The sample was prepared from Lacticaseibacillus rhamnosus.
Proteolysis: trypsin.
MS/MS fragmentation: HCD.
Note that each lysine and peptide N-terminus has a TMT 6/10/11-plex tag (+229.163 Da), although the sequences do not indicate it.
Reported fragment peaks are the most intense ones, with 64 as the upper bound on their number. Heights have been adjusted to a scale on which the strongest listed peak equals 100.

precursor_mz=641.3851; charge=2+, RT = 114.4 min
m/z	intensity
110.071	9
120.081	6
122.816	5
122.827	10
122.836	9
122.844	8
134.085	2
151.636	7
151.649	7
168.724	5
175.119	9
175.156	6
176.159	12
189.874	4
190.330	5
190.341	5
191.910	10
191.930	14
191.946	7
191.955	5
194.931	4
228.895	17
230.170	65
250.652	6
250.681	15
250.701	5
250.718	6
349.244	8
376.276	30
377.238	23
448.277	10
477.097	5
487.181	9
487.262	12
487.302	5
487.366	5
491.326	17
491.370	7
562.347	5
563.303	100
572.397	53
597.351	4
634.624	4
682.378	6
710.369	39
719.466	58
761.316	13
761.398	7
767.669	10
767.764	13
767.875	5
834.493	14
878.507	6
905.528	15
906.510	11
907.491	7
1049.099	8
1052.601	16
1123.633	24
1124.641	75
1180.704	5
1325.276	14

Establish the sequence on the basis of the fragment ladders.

With a charge of 2+, the precursor at m/z 641.3851 amounts to 1280.756 Da as a neutral molecule.

The y series goes from the C-terminus, and its starting value is water plus a proton (19.018):
y1 376.276: +357.258 = K(+229.16)
y3 572.397: +196.121 = a gap (could be P + V, in either order)
y4 719.466: +147.069 = F
y5 834.493: +115.027 = D
y6 905.528: +71.035 = A
Between the last y ion and the whole peptide (MH+): 376.23 = F with the terminal +229.16

b series, N-terminal end first, starting from the mass of a proton (1.007):
b1 377.238: +376.231 = F with the terminal +229.16
b2 448.277: +71.039 = A
b3 563.303: +115.026 = D
b4 710.369: +147.066 = F
Difference between MH+ less water and the last b ion: 553.38 = residues left unassigned

Combined: FADF(196.121 Da)K. These steps give only the mass of each gap.

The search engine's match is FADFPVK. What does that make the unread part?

The gap of 196.121 is PV, calculated 196.121.
The whole peptide comes to 1280.753 Da, against 1280.756 measured.

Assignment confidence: confident
Ion assignments: 376.276 = y1, 572.397 = y3, 719.466 = y4, 834.493 = y5, 905.528 = y6, 377.238 = b1, 448.277 = b2, 563.303 = b3, 710.369 = b4, 349.244 = a1, 682.378 = a4, 120.081 = Imm-F, 230.170 = intact tag